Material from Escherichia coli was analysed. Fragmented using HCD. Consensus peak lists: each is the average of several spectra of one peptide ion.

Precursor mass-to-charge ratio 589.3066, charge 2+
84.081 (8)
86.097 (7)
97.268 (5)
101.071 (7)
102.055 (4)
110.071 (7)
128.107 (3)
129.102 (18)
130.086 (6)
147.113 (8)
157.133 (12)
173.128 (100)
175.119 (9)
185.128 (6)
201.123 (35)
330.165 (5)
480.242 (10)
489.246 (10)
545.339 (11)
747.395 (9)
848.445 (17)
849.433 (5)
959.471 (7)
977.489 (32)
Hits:
#1 TVETSDERLK, 99%
Modifications: none
Chemical formula: C48H84N14O20
Calculated monoisotopic mass: 1176.5986 Da
Backbone bonds with an ion: 5 of 9
Organism: Escherichia coli
Fragment annotation: 84.08 = imm K-NH3 | 86.10 = imm L/I | 102.06 = imm E | 129.10 = y1-H2O+ | 130.09 = y1-NH3+ | 147.11 = y1+ | 173.13 = a2+ | 201.12 = b2+ | 330.17 = b3+ | 480.24 = y8-H2O++ | 489.25 = y8++ | 545.34 = y4+ | 747.40 = y6+ | 848.45 = y7+ | 959.47 = y8-H2O+ | 977.49 = y8+